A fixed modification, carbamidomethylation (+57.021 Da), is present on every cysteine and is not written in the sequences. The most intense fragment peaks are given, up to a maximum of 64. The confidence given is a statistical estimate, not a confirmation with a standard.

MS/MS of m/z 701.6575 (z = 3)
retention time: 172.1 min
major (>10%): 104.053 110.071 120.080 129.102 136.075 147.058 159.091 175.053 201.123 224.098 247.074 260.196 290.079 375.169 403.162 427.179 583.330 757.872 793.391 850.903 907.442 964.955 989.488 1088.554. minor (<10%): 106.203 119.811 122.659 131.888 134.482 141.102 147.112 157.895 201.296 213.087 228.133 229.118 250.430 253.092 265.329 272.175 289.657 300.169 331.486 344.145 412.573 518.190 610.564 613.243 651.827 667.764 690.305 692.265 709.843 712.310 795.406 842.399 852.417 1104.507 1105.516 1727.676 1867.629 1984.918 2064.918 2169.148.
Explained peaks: y1 at 147.112, y2 at 260.196, y4 at 583.330, y6 at 795.406, y8 at 989.488, y9 at 1088.554, y11^2 at 651.827, y13^2 at 757.872, y14^2 at 793.391, y15^2 at 850.903, y16^2 at 907.442, y17^2 at 964.955, b1 at 175.053, b2 at 290.079, b3 at 403.162, b4 at 518.190, y1-H2O at 129.102, y15-NH3^2 at 842.399, a1 at 147.058, a3 at 375.169, internal-DI-CO at 201.123, internal-PD at 213.087, internal-DI at 229.118, internal-DID at 344.145, internal-PDVD at 427.179, imm. M at 104.053, imm. H at 110.071, imm. W at 159.091
Candidates, best first:
1. [Carbamyl]-MDIDAPDVDVHGPDWHLK [secure, 99%]
Chemical formula: C92H135N25O30S
Error: -1.0 ppm
Bond coverage: 12 of 17
Protein's organism: Homo sapiens
Neutral mass: 2101.951 Da
Residues whose order the peaks leave open: P6-D7, V8-D9, H11-G12, P13-D14, W15-H16

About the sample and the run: Taxon: Homo sapiens. Peptides were generated by digestion with trypsin. Fragmentation: HCD.